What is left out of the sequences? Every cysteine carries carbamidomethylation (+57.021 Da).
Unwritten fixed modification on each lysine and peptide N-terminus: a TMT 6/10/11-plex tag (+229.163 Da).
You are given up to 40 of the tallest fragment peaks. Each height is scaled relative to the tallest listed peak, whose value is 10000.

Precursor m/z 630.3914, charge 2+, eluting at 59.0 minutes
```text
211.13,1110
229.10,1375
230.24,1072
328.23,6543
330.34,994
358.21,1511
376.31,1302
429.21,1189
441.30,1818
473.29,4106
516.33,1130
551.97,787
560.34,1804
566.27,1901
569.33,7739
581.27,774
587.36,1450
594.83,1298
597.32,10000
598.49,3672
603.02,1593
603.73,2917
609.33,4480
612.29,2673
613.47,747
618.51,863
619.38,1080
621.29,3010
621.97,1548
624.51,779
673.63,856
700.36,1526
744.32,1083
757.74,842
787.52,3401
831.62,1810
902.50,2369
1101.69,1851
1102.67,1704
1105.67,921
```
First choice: QASALSPK
Assignment confidence: high, 99%
Molecular formula: C50[13C]8H100N12[15N]2O16
Calculated mass: 1258.7651 Da
Error: +2.5 ppm
Share of listed intensity explained: 47%
Source protein: Phosphatidylinositol phosphate kinase (PAPYR_7422, A0ABQ8UEF2)
Taxon: Paratrimastix pyriformis
Precursor neutral mass: 1258.768 Da
Residues whose order the peaks leave open: none
Matched peaks: 376.31 y1, 473.29 y2, 560.34 y3, 744.32 y5, 831.62 y6, 902.50 y7, 358.21 b1, 429.21 b2, 516.33 b3, 587.36 b4, 700.36 b5, 787.52 b6, 328.23 y4-H2O(2+), 569.33 b4-H2O, 330.34 a1, 621.29 precursor-H2O(2+)

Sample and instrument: Material from Paratrimastix pyriformis was analysed. Recorded for this sample: material: cells; tmt channels: differential centrifugation subcellular fractions (LOPIT). Protease: trypsin. These are CID spectra acquired on Orbitrap Fusion. Fragments were measured at unit resolution, so match them within 0.5 m/z.